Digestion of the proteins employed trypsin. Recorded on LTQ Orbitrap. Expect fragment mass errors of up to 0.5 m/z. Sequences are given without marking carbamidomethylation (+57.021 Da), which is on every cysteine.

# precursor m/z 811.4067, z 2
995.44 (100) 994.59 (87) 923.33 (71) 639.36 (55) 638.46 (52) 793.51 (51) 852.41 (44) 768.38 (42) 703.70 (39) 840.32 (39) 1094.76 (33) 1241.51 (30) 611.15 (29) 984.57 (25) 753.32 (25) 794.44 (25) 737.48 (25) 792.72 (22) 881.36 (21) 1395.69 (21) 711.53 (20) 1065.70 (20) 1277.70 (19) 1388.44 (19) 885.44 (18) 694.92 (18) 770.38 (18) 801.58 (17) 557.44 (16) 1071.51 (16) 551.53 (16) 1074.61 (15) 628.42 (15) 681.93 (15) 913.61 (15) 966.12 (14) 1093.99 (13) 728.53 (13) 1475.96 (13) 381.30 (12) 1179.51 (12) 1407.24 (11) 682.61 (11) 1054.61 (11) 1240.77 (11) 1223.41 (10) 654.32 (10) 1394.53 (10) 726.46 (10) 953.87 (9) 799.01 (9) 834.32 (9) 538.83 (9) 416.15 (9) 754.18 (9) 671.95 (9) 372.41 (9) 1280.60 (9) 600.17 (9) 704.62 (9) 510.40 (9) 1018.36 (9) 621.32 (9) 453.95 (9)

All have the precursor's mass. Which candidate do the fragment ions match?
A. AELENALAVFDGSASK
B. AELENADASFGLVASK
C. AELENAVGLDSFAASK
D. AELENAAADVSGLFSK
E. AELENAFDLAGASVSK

Choose D, AELENAAADVSGLFSK. Matched b and y ion counts: 9 for A, 8 for B, 8 for C, 19 for D and 9 for E.

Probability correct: 99%
Assignments:
m/z 381.30: y3
m/z 551.53: y5
m/z 557.44: b5
m/z 621.32: y6-NH3
m/z 628.42: b6
m/z 638.46: y6
m/z 711.53: y14^2
m/z 737.48: y7
m/z 753.32: b8-NH3
m/z 754.18: b8-NH3 M+1
m/z 770.38: b8
m/z 852.41: y8
m/z 885.44: b9
m/z 923.33: y9
m/z 984.57: b10
m/z 994.59: y10
m/z 1054.61: b11-NH3
m/z 1065.70: y11
m/z 1071.51: b11
m/z 1179.51: y12
m/z 1241.51: b13